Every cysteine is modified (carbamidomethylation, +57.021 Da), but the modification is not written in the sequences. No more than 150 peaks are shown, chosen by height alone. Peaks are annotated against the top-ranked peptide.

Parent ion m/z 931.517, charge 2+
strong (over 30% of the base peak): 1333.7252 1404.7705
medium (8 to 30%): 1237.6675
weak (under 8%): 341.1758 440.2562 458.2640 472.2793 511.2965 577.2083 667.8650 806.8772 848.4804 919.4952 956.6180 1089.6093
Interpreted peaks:
ion	m/z
b5-18	440.2562
b5	458.2640
b6-18	511.2965
y7	848.4804
y8	919.4952
y10	1089.6093
y12	1333.7252
y13	1404.7705
Peptide candidates:
  SLSAVAPFGIANEIAVFR (confidence 0.60)
Neutral mass: 1861.019 Da

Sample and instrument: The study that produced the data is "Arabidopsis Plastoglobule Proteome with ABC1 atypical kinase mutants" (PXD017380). Sample from Arabidopsis thaliana. Sample details: strain: Col-0; time: 2.5 weeks growth; medium: soil, 16 hour photoperiod. Enzyme used for proteolysis: trypsin. Data acquired on Q Exactive.